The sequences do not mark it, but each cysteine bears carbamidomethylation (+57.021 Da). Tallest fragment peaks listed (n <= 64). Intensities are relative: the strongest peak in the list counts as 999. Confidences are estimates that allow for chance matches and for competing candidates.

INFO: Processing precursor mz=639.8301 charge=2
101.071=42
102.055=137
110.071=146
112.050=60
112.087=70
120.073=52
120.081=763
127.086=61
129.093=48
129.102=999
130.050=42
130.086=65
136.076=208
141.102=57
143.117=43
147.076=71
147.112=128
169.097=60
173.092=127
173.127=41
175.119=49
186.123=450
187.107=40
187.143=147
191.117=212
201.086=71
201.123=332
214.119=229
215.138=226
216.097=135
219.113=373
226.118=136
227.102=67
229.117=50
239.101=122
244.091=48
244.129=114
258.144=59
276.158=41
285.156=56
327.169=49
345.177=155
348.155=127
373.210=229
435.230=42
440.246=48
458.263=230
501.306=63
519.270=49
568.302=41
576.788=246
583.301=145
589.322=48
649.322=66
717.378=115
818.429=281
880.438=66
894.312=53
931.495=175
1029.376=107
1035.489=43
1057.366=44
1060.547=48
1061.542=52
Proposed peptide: FAEITTDKPEK
Assignment confidence: 99%
Formula: C57H91N13O20 | Cleavages seen: 8 of 10 | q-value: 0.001 | From protein: Large ribosomal subunit protein uL2 (rplB, P42919) | Protein's organism: Bacillus subtilis | Stretches of unproven order: F1-A2, T6-D7
Fragment ions: 102.055 (Imm-E), 120.081 (Imm-F), 129.102 (y1-H2O+), 130.086 (y1-NH3+), 147.112 (y1+), 191.117 (a2+), 219.113 (b2+), 258.144 (y2-H2O+), 276.158 (y2+), 327.169 (internal TDK-H2O), 345.177 (internal TDK), 348.155 (b3+), 373.210 (y3+), 501.306 (y4+), 717.378 (y6+), 818.429 (y7+), 931.495 (y8+), 1060.547 (y9+), 1061.542 (y9+ 13C)

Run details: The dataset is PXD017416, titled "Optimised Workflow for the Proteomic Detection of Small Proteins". In terms of species, the sample is from Bacillus subtilis subsp. subtilis str. 168. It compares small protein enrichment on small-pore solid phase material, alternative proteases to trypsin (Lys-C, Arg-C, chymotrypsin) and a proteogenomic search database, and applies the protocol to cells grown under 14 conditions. The proteins underwent trypsin digestion. Precursor fragmentation: HCD.